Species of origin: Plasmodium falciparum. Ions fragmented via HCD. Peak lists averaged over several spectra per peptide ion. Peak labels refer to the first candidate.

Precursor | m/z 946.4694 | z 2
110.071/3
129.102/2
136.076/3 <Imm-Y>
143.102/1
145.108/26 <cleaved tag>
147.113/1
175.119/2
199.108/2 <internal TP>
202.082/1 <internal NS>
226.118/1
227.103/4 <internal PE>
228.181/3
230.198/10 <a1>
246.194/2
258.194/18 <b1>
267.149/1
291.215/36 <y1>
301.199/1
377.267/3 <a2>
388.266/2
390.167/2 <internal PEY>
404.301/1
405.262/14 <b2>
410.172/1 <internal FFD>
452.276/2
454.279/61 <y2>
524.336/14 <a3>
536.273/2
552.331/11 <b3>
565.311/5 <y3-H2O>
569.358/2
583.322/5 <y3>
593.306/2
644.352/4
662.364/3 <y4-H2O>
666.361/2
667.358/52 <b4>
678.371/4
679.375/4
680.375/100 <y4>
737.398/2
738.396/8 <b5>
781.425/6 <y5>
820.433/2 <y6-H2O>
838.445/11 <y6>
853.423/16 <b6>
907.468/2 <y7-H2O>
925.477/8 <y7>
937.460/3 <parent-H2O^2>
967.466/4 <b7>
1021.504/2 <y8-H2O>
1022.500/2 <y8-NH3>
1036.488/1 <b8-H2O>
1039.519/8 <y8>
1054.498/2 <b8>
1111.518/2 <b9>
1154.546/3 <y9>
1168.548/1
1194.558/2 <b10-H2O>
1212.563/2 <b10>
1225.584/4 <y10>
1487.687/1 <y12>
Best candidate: [iTRAQ4plex]-LFFDADNSGTPEYK[iTRAQ4plex] [99%]
Monoisotopic mass: 1890.9243 Da; Cleavages seen: 13 of 13